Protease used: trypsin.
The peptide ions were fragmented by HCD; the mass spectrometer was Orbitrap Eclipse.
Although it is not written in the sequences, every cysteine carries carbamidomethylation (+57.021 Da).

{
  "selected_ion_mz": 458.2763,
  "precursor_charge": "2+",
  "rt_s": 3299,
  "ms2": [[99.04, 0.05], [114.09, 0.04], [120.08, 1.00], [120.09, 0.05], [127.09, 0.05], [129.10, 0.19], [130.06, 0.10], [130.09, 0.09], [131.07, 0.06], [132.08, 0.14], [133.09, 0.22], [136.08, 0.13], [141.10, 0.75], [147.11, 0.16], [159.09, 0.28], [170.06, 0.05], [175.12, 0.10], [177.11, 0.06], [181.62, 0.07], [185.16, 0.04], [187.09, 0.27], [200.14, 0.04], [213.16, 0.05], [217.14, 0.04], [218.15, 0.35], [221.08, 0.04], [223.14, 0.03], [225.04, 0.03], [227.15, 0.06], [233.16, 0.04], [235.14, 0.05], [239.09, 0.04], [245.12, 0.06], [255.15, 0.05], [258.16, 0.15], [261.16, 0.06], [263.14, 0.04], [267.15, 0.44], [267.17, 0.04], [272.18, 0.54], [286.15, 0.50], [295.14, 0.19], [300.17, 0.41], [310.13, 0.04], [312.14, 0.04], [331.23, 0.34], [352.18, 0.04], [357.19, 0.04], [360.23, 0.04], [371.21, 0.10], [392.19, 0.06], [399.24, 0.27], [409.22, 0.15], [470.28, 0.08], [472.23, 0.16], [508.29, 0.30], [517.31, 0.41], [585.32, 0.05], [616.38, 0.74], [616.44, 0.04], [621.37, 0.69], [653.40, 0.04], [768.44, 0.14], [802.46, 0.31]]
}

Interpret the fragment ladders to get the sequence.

Taking the precursor at m/z 458.2763 with its charge of 2+, we get a neutral mass of 914.538 Da.

The y ladder begins at 19.018 (water plus a proton) and is read from the C-terminus:
y1 147.11: +128.09 = K
y2 218.15: +71.04 = A
y3 331.23: +113.08 = L/I
y4 517.31: +186.08 = W
y5 616.38: +99.07 = V
y6 802.46: +186.08 = W
Taking the last y ion from MH+ leaves 113.09 = L/I

Start at 1.007 (a proton) and follow the b series from the N-terminus:
b2 300.17: +299.16 = a gap that may be L/I + W (this step gives no order)
b3 399.24: +99.07 = V
b4 585.32: +186.08 = W
Gap between the last b ion and the whole peptide (MH+, less water): 312.21 = possibly R + R

The peptide assignment is LWVWLAK, for which the calculated mass is 914.538 Da. The ladders do not distinguish L from I.

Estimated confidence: 0.99
Assignments:
  129.10 y1-18
  130.09 y1-17
  147.11 y1
  159.09 imm(W)
  200.14 y2-18
  218.15 y2
  272.18 a2
  300.17 b2
  331.23 y3
  371.21 WLA internal
  399.24 b3
  470.28 VWLA internal
  472.23 WVW internal
  517.31 y4
  585.32 b4
  616.38 y5
  802.46 y6